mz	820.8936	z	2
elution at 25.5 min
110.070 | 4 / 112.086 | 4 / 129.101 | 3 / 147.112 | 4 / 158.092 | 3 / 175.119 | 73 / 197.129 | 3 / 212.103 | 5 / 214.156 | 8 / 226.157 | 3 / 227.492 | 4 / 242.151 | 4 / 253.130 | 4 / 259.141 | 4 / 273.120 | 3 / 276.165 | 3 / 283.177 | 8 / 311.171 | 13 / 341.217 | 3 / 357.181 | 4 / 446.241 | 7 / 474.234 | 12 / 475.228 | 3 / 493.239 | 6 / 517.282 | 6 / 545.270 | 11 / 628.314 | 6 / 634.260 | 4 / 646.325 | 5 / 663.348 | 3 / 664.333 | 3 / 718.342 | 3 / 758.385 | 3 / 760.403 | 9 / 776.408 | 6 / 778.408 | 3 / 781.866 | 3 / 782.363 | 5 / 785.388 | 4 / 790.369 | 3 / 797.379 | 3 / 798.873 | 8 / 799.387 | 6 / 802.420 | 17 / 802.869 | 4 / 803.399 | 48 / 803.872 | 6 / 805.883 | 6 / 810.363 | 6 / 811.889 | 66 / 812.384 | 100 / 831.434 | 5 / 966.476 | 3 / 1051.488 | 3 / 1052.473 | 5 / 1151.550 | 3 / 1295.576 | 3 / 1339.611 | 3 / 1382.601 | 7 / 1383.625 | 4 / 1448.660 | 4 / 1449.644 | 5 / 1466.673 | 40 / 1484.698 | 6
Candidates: no reliable match

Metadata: The sample analysed here came from Bos taurus. Recorded for this sample: strain: Holstein; material: rumen epithelium. Digestion was done with trypsin. Instrument and fragmentation method: Q Exactive HF, HCD.